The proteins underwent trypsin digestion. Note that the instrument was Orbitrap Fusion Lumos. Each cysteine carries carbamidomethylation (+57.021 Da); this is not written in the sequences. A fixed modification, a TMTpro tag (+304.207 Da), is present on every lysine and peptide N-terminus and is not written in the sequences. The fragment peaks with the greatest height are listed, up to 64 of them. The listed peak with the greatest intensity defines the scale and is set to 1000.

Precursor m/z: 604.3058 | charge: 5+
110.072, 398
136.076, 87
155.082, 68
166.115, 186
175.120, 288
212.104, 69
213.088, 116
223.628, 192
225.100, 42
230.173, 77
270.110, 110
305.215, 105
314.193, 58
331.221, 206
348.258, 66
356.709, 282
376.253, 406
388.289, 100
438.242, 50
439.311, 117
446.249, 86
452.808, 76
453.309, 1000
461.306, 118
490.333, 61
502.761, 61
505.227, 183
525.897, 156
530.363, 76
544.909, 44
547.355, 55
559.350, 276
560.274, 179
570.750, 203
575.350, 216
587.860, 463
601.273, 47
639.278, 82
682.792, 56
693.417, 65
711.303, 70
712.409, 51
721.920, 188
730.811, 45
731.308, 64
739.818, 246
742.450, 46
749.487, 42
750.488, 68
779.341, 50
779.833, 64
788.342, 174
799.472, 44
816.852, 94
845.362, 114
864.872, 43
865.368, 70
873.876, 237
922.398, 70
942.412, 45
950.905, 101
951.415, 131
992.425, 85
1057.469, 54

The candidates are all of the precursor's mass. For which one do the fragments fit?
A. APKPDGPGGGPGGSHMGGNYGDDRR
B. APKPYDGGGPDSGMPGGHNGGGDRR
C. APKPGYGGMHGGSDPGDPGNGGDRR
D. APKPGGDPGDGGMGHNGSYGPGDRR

A, which is APKPDGPGGGPGGSHMGGNYGDDRR. b and y ion matches: 24 for A, 7 for B, 7 for C and 12 for D.

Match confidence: 0.99
Fragment annotation: 110.072 H immonium | 136.076 Y immonium | 155.082 GP internal | 166.115 y2^2+ | 175.120 y1 | 212.104 GPG internal | 213.088 PD internal | 223.628 y3^2+ | 225.100 SH internal | 270.110 PDG internal | 305.215 whole tag | 314.193 y2-NH3 | 331.221 y2 | 348.258 a1 | 376.253 b1 | 446.249 y3 | 453.309 b3^2+ | 505.227 y9^2+ | 525.897 y15^3+ | 530.363 PK internal | 544.909 y16^3+ | 559.350 b5^2+ | 570.750 y10^2+ | 587.860 b6^2+ | 601.273 y5-NH3 | 639.278 y11^2+ | 682.792 y12^2+ | 711.303 y13^2+ | 721.920 b10^2+ | 730.811 y14-H2O^2+ | 731.308 y14-NH3^2+ | 739.818 y14^2+ | 742.450 PKPD internal | 779.341 y15-H2O^2+ | 779.833 y15-NH3^2+ | 788.342 y15^2+ | 799.472 PKPDG internal | 816.852 y16^2+ | 845.362 y17^2+ | 864.872 y18-H2O^2+ | 865.368 y18-NH3^2+ | 873.876 y18^2+ | 922.398 y19^2+ | 950.905 y20^2+ | 951.415 y20^2+ M+1 | 992.425 y9-NH3